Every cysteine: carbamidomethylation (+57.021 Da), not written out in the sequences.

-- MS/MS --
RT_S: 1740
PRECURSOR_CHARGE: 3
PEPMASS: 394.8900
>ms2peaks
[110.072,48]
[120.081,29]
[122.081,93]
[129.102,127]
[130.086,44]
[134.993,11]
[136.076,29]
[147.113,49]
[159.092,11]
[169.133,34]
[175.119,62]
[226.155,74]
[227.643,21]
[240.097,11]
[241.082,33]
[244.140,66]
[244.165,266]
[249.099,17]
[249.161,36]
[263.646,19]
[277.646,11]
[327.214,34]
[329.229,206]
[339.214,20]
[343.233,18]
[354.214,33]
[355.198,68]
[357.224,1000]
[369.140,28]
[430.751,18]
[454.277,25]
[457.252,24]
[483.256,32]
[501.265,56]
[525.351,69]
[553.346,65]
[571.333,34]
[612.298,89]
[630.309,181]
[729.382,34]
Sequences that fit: {"RSLPVEEQPK": 0.90}
Modified residues: none; Precursor error: +6.5 ppm; Intensity explained: 81%; Bonds covered: 7 of 9; Protein match: Pre-mRNA-processing-splicing factor 8 (PRPF8, Q6P2Q9); Protein positions: 1850-1859
Ions assigned:
y1-H2O: 129.10
y1-NH3: 130.09
y1: 147.11
y2-H2O: 226.16
b4^2: 227.64
b2: 244.14
y2: 244.17
a3: 329.23
b3-H2O: 339.21
y3-H2O: 354.21
y3-NH3: 355.20
b3: 357.22
b4: 454.28
y4-H2O: 483.26
y4: 501.27
a5: 525.35
b5: 553.35
y5-H2O: 612.30
y5: 630.31
y6: 729.38

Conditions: Source species: Homo sapiens. The experiment used HCD for fragmentation.